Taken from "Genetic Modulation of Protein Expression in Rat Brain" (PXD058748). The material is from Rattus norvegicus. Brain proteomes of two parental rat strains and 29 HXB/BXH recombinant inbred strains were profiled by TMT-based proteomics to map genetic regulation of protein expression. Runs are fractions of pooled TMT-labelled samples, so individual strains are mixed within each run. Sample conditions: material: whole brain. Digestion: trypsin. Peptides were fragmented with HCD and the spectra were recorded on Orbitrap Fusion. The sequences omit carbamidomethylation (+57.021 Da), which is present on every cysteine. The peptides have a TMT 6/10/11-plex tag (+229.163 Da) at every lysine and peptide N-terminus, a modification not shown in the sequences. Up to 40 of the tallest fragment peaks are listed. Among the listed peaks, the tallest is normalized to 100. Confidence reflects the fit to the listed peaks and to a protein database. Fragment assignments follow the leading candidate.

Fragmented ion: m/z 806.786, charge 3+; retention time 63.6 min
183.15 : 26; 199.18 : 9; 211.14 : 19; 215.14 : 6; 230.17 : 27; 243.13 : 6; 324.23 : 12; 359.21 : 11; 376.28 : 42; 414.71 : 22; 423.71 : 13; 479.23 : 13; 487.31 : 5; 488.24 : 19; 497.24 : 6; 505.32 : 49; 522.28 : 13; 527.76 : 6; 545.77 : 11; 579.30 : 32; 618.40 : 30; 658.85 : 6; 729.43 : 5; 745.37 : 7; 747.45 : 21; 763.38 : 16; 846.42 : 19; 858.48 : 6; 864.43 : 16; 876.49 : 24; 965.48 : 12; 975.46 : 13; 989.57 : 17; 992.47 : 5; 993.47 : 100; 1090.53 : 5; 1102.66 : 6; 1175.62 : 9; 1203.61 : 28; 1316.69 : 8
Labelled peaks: {"y1 +K": 376.28, "y2 +E": 505.32, "y3 +I": 618.40, "y4 +E": 747.45, "y5 +E": 876.49, "y6 +L": 989.57, "y7 +L": 1102.66, "b1 +E": 359.21, "b2 +Y": 522.28, "b3 +G": 579.30, "b5 +PS": 763.38, "b6 +T": 864.43, "b7 +E": 993.47, "b8 +P": 1090.53, "b9 +L": 1203.61, "b10 +L": 1316.69, "y2-18": 487.31, "y4-18": 729.43, "y5-18": 858.48, "b5-18": 745.37, "b6-18": 846.42, "b7-18": 975.46, "a7": 965.48, "a9": 1175.62, "PL-28 internal": 183.15, "PL internal": 211.14, "LE-28 internal": 215.14, "LE internal": 243.13, "PLL internal": 324.23, "tag ion": 230.17}
Match: EYGPSTEPLLLLEEIEK
ID confidence: very strong, 99%
Close rivals: -
Modifications: only the fixed ones | Chemical formula: C105[13C]8H182N20[15N]2O35 | Monoisotopic mass: 2417.3347 Da | Matched intensity: 84%